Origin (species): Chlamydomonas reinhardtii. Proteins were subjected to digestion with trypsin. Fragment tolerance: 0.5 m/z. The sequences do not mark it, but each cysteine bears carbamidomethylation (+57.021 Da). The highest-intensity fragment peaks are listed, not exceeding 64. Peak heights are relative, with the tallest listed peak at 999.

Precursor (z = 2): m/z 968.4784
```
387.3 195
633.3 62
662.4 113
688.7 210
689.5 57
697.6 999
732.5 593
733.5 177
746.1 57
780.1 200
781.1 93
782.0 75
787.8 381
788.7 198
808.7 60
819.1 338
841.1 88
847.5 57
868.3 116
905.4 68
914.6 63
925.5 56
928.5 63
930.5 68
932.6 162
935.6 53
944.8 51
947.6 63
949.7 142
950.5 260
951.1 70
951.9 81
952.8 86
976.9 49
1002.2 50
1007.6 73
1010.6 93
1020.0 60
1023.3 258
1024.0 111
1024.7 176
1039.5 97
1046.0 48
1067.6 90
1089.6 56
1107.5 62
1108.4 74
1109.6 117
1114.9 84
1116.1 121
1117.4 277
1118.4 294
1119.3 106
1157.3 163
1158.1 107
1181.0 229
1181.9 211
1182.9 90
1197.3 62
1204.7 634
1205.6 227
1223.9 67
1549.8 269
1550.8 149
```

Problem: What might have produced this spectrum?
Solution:
- VAEGADQRVYDMVDVLR, probability 0.99

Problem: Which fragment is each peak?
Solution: 387.3 (y3); 633.3 (y10^2); 697.6 (y11^2); 732.5 (y6); 733.5 (y6+i); 746.1 (y12-H2O^2); 819.1 (y14^2); 847.5 (y7); 1010.6 (y8); 1089.6 (b10); 1109.6 (y9); 1204.7 (b11); 1205.6 (b11+i); 1549.8 (b14); 1550.8 (b14+i)